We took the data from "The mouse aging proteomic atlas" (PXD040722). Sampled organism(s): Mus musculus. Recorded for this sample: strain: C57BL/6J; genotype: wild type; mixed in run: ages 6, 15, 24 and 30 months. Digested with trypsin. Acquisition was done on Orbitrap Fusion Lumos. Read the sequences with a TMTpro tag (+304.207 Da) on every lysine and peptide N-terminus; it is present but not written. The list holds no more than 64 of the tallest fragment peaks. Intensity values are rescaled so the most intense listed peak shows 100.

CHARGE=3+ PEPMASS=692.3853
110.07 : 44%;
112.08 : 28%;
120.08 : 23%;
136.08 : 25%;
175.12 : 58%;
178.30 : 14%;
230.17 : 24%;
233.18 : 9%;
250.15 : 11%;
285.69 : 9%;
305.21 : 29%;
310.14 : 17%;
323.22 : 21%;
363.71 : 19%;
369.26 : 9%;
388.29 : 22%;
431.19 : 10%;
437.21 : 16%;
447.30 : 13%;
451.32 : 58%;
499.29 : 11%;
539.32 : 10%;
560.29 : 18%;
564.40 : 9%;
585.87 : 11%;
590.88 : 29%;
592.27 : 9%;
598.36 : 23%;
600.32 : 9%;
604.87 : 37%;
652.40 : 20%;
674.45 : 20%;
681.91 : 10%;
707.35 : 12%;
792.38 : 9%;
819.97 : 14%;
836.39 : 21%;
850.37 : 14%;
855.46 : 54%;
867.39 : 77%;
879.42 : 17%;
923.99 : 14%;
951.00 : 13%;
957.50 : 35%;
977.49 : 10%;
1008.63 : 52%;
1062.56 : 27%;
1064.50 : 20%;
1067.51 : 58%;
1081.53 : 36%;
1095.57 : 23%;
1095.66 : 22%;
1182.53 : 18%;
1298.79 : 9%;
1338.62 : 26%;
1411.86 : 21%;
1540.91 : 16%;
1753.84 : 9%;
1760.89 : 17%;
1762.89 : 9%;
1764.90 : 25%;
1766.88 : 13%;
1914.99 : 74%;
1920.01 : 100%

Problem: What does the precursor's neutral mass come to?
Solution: It comes to 2074.134 Da, via (m/z − 1.00728) × 3.

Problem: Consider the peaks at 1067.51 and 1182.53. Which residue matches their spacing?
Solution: Between the peaks lies a gap of 115.02, matching aspartate (D), for which the residue mass is 115.03.

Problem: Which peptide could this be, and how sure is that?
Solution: KGVDSIPGFEFDR
Conf.: 0.99
Runners-up: none in contention

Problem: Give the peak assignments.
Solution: imm. F 120.08, y1 175.12, intact tag 305.21, b1^2 369.26, internal-PGFE 431.19, y3 437.21, b3^2 447.30, b6^2 604.87, b8^2 681.91, b10^2 819.97, y7-NH3 850.37, y7 867.39, b12^2 951.00, b4 1008.63, y9 1067.51, b5 1095.66, y10 1182.53, y12 1338.62